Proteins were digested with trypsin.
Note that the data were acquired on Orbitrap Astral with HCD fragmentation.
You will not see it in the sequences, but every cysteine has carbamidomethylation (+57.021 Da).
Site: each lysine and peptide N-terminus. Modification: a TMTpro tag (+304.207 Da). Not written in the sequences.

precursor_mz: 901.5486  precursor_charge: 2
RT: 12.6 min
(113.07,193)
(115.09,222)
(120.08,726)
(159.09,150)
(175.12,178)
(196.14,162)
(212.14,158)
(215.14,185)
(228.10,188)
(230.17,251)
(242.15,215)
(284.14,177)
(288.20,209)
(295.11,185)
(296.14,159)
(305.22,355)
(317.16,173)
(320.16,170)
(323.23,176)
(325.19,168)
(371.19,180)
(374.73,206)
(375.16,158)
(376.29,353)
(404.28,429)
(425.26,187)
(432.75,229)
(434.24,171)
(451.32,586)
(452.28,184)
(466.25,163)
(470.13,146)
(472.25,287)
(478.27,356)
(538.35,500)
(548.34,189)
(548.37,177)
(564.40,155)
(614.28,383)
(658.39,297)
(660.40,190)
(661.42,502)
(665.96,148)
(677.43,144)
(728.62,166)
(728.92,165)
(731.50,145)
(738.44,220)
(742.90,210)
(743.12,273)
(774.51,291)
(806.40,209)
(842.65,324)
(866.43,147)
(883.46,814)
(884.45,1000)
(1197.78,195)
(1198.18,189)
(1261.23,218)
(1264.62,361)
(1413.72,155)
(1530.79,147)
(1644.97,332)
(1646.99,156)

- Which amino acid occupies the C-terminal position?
  It is lysine (K).

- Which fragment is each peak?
  y1 +K: 451.32
y2 +S: 538.35
b1 +V: 404.28
b3 +SG: 548.34
b4 +L: 661.42
b5 +L: 774.51
a1: 376.29
whole tag: 305.22

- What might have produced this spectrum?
  VSGLLVLDYSK
Certainty: 99%

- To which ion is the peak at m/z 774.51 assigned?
  The m/z 774.51 peak is b5, meaning the first 5 residues (VSGLL), charge 1+.

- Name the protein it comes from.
  Carbamoyl-phosphate synthase [ammonia], mitochondrial (CPS1, P31327), residues 128 to 138.

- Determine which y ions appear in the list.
  y1 and y2.